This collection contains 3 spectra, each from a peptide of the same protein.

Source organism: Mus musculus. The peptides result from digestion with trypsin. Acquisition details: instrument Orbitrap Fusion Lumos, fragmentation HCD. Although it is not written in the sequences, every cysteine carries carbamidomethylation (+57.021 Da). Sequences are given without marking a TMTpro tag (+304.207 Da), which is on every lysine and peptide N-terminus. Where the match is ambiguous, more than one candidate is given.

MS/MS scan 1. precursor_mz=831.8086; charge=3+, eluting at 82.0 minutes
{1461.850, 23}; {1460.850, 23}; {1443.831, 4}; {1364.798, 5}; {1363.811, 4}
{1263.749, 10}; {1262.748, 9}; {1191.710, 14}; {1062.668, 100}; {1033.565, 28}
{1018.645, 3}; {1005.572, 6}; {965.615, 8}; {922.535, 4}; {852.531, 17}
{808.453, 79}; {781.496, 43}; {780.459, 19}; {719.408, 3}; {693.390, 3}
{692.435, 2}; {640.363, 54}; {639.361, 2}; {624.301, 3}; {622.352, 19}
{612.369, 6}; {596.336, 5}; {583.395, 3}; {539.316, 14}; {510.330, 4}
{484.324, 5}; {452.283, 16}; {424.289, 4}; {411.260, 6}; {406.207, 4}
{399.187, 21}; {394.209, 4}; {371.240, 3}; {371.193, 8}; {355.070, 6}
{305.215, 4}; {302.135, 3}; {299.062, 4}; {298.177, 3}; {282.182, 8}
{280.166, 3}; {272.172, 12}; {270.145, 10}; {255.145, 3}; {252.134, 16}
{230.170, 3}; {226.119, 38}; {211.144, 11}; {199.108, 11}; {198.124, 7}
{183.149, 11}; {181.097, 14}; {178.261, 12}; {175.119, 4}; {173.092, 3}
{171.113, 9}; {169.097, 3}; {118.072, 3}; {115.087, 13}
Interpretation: FSTPAPQPTAEPLAPTVLVPR, probability 0.99
Assignments: {"169.10": "internal-PA", "171.11": "internal-TP-CO", "173.09": "internal-TA", "175.12": "y1+", "181.10": "internal-TP-H2O", "183.15": "internal-PL-CO", "198.12": "internal-PQ-CO", "199.11": "internal-TP", "211.14": "internal-PL", "226.12": "internal-PQ", "252.13": "internal-TPA-H2O", "255.15": "y2-NH3+", "270.15": "internal-TPA", "272.17": "y2+", "280.17": "internal-PTV-H2O", "282.18": "internal-PLA", "298.18": "internal-PTV", "302.14": "internal-TAE", "305.22": "intact tag", "371.24": "y3+", "394.21": "internal-PAPQ", "399.19": "internal-PTAE", "411.26": "internal-PTVL", "424.29": "a1+", "452.28": "b1+", "484.32": "y4+", "510.33": "internal-PTVLV", "539.32": "b2+", "583.40": "y5+", "612.37": "a3+", "622.35": "b3-H2O+", "624.30": "internal-PQPTAE", "640.36": "b3+", "719.41": "b4-H2O+", "780.46": "a5+", "781.50": "y7+", "808.45": "b5+", "852.53": "y8+", "965.62": "y9+", "1005.57": "a7+", "1033.57": "b7+", "1062.67": "y10+", "1191.71": "y11+", "1262.75": "y12+", "1263.75": "y12+ M+1", "1443.83": "y14-NH3+", "1460.85": "y14+", "1461.85": "y14+ M+1"}

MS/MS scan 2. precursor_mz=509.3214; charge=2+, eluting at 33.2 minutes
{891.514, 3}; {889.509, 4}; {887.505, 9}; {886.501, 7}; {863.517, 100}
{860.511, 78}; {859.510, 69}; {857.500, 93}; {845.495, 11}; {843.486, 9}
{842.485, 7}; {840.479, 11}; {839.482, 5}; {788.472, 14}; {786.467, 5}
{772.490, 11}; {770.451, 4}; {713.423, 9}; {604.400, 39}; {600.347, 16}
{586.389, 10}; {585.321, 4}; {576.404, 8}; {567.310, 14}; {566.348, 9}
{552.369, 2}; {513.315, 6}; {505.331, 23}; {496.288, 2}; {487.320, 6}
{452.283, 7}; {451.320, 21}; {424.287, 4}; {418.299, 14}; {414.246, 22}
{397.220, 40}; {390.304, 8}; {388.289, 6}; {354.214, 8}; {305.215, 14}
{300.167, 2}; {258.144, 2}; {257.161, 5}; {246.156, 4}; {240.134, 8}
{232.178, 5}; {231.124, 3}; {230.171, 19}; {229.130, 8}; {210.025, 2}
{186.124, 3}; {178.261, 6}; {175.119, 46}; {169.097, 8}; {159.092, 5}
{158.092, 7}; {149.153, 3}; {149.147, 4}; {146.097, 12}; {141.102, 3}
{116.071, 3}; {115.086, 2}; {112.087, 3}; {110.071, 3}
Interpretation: ISVPAAR, probability 0.98
Assignments: {"112.09": "Imm-R-NH3", "158.09": "y1-NH3+", "175.12": "y1+", "229.13": "y2-NH3+", "240.13": "internal-PAA", "246.16": "y2+", "257.16": "y5++", "300.17": "y3-NH3+", "305.22": "intact tag", "390.30": "a1+", "397.22": "y4-NH3+", "414.25": "y4+", "418.30": "b1+", "487.32": "b2-H2O+", "496.29": "y5-NH3+", "505.33": "b2+", "513.32": "y5+", "576.40": "a3+", "586.39": "b3-H2O+", "600.35": "y6+", "604.40": "b3+", "772.49": "b5+"}

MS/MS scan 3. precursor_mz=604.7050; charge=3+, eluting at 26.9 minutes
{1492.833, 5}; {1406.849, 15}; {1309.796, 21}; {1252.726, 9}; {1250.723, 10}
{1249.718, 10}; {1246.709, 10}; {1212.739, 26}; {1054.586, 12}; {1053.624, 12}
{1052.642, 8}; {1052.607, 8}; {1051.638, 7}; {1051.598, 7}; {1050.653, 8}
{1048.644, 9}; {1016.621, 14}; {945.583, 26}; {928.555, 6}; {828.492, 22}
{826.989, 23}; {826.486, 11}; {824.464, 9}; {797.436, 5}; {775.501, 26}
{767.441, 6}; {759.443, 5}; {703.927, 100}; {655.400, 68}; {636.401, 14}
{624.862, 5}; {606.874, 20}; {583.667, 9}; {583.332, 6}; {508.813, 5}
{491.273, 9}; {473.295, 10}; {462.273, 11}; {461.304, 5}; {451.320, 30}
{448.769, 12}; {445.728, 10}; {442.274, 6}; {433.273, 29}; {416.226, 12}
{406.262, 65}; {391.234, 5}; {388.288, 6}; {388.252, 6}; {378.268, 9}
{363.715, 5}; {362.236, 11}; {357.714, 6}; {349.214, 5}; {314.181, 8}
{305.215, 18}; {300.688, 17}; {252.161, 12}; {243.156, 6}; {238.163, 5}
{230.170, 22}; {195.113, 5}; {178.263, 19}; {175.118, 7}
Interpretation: TPPPVAPKPGSR, probability 0.99
Assignments: {"175.12": "y1+", "195.11": "internal-PP", "305.22": "intact tag", "378.27": "a1+", "391.23": "internal-PPPV", "406.26": "b1+", "416.23": "y4+", "462.27": "internal-PPPVA", "473.30": "y6++", "508.81": "y7++", "606.87": "y9++", "655.40": "y10++", "703.93": "y11++", "928.56": "y6-NH3+", "945.58": "y6+", "1016.62": "y7+", "1212.74": "y9+", "1309.80": "y10+", "1406.85": "y11+"}

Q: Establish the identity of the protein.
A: Synaptopodin 2-like protein (Synpo2l, Q8BWB1).

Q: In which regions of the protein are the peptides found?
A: ISVPAAR (611-617), TPPPVAPKPGSR (718-729), FSTPAPQPTAEPLAPTVLVPR (889-909).

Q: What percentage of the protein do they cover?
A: A total of 40 of 975 residues (4%).